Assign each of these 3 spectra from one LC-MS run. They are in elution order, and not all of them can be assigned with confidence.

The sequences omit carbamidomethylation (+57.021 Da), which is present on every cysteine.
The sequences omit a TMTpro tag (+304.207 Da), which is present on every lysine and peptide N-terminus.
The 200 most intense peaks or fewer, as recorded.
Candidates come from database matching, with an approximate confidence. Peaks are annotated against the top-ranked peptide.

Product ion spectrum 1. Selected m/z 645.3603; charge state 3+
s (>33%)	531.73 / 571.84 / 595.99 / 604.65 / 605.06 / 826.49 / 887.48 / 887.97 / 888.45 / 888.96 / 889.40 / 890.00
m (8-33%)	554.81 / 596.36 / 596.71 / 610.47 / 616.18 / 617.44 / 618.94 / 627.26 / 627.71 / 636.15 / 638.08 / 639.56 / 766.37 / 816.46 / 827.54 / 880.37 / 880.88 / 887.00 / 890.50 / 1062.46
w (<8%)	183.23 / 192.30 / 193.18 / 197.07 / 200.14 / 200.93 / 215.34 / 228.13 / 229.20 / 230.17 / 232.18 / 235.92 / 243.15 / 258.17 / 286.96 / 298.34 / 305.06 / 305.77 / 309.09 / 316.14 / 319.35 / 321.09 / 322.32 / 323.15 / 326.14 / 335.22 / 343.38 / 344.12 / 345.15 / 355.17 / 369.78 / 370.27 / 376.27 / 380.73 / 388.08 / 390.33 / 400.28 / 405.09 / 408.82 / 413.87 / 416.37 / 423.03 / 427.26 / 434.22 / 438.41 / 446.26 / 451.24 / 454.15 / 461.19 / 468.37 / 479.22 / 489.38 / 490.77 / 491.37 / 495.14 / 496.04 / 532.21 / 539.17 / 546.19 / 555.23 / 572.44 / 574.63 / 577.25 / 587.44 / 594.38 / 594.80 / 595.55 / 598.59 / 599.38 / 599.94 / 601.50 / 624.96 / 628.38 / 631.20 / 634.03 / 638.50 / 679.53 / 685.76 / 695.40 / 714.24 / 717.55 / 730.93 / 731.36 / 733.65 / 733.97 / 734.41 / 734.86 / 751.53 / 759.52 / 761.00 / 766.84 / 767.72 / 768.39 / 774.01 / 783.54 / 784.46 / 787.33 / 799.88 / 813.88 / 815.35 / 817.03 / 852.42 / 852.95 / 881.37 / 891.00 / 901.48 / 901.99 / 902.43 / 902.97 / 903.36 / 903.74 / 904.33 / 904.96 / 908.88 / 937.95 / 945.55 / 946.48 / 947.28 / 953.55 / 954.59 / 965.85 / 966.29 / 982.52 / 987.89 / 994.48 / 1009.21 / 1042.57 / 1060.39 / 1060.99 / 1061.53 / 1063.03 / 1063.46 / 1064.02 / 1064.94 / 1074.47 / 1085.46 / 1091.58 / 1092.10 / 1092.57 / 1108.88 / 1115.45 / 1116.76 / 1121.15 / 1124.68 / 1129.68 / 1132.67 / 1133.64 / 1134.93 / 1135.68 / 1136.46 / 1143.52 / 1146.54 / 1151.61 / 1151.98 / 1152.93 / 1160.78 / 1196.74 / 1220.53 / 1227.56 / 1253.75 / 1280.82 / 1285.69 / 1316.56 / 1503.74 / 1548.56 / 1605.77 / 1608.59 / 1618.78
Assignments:
m/z 616.18: y(6)
m/z 826.49: y(8)
m/z 413.87: y(8)^2
m/z 733.97: y(13)^2
m/z 468.37: b(1)
m/z 539.17: b(2)
m/z 638.08: b(3)
m/z 766.37: b(4)
m/z 554.81: b(6)^2
m/z 695.40: b(9)^2
m/z 730.93: b(10)^2
m/z 759.52: b(11)^2
m/z 816.46: b(12)^2
m/z 880.88: b(13)^2
m/z 1091.58: b(6)-NH3
m/z 610.47: a(3)
m/z 639.56: precursor-H2O^3
m/z 827.54: y(8) M+1
Candidate: YAVQWRPLAAGNQR
How sure: 0.80
Close rivals: something else [0.20]
Neutral mass: 1933.059 Da

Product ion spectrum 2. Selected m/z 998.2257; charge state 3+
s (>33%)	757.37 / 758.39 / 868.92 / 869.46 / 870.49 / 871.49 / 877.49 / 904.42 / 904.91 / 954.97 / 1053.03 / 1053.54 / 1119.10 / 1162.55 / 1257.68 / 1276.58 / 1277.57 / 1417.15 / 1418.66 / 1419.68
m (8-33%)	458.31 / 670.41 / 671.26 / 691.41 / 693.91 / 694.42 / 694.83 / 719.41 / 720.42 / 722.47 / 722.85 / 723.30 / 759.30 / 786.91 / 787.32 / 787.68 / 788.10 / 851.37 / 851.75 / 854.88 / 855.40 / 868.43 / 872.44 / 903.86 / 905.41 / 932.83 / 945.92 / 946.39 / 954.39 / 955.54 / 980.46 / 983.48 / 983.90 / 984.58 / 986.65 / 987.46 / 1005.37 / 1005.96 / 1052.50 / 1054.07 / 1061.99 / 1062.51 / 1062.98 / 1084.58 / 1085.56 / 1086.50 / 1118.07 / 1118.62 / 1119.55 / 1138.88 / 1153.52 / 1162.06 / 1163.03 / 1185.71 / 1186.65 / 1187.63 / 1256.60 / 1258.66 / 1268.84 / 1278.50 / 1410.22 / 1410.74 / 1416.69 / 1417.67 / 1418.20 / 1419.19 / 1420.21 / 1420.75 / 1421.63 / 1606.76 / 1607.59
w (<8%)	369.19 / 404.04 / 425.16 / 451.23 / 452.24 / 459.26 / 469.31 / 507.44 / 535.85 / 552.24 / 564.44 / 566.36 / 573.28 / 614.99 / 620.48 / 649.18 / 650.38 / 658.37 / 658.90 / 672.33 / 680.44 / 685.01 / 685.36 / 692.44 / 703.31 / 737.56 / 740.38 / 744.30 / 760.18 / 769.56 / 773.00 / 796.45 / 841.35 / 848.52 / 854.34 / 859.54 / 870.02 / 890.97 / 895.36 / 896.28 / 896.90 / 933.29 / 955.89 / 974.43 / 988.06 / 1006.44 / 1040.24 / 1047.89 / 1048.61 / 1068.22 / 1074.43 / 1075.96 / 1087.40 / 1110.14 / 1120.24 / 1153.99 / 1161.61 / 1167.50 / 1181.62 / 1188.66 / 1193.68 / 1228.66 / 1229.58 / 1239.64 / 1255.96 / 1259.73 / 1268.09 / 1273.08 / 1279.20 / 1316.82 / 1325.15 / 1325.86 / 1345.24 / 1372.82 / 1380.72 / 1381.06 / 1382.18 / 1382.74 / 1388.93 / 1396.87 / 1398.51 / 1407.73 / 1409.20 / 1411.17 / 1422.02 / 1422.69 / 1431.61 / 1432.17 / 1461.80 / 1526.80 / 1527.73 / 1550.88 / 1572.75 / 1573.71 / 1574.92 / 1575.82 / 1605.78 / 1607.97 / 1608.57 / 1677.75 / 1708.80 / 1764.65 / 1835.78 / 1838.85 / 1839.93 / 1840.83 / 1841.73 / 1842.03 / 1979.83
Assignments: -
Candidate: unknown
Neutral mass: 2991.655 Da

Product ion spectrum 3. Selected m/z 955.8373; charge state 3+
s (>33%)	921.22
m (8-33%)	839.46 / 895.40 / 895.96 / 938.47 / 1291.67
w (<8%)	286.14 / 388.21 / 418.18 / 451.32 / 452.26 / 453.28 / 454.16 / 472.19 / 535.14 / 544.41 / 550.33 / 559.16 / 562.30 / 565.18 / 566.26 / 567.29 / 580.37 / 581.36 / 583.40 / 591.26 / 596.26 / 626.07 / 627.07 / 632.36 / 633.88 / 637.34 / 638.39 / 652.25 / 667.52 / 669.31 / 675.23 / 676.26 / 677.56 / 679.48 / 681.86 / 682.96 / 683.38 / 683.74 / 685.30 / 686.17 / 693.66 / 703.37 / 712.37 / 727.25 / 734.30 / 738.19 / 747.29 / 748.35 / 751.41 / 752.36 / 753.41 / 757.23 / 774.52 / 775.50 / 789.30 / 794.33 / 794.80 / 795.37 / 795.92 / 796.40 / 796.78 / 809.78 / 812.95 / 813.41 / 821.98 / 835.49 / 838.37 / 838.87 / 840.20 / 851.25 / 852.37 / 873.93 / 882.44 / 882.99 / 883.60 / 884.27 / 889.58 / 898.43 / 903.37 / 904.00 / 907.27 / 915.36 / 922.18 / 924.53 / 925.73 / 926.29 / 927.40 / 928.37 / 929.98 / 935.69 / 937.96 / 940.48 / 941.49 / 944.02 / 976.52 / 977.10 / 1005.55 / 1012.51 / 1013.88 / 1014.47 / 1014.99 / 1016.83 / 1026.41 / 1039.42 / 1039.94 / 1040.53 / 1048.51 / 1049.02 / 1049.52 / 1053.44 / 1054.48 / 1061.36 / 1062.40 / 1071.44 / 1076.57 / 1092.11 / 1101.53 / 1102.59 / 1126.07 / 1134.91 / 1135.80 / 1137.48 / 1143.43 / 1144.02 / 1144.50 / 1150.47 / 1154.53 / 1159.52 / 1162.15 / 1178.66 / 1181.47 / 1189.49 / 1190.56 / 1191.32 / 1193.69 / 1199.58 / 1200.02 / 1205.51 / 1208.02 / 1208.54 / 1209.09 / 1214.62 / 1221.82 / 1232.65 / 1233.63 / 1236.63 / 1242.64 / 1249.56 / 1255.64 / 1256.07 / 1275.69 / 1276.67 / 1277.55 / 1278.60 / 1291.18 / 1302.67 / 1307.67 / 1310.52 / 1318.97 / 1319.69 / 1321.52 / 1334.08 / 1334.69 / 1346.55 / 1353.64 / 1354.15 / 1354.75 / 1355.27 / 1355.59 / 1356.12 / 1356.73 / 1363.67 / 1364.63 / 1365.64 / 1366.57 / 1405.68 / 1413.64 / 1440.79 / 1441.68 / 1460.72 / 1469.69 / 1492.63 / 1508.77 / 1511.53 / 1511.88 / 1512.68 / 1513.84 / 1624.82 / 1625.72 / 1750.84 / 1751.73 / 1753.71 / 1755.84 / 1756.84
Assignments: -
Candidate: unidentified
Neutral mass: 2864.490 Da

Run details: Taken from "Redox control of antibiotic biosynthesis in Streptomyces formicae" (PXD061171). Sample species: Streptomyces formicae. Protease used: trypsin. Recorded with CID fragmentation (instrument: Orbitrap Eclipse). Fragment m/z values are accurate only to about 0.5.